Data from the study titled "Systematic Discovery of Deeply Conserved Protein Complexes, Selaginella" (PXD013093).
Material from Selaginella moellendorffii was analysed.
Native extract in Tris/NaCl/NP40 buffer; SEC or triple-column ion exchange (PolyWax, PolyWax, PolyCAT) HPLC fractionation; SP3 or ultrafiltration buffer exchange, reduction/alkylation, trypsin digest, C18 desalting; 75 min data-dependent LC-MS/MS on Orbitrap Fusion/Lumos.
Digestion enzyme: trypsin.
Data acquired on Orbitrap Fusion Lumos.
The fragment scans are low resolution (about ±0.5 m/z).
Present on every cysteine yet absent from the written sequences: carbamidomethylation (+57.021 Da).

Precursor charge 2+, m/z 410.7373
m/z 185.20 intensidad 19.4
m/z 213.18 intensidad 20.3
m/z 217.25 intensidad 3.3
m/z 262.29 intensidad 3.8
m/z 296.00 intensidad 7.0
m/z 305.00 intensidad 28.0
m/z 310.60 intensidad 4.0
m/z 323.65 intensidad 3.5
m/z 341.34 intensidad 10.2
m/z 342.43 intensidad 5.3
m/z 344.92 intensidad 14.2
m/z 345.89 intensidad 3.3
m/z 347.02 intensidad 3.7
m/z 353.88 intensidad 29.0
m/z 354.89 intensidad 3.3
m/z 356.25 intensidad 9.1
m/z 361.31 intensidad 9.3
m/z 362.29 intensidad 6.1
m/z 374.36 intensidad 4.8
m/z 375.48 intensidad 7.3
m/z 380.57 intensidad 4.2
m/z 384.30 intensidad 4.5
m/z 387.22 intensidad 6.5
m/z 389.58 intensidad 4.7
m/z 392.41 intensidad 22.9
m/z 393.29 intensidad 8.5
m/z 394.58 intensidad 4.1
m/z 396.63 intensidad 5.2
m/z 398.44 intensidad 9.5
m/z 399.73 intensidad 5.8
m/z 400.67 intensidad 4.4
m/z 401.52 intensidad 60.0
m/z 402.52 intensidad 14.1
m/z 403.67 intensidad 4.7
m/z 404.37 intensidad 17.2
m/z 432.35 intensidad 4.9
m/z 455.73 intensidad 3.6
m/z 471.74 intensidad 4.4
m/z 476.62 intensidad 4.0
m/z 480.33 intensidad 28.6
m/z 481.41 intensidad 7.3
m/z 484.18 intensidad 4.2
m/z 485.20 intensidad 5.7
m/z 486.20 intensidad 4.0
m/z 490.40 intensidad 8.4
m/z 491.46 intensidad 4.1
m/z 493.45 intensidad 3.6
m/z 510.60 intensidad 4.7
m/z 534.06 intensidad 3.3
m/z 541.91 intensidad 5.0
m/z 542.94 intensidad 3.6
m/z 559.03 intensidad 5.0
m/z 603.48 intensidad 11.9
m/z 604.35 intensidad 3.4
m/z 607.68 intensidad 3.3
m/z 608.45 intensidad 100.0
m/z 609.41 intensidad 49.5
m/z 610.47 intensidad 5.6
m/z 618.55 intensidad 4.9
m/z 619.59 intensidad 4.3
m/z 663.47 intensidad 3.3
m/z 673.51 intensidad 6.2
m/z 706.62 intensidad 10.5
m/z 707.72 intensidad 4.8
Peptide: VIQAFSR
Match confidence: likely
Other contenders: -
Observed mass: 819.460 Da
Identified fragments: 185.20: a2, 213.18: b2, 262.29: y2, 305.00: y5 2+, 341.34: b3, 361.31: y6 2+, 401.52: prec-H2O 2+, 480.33: y4, 481.41: y4 13C, 608.45: y5, 609.41: y5 13C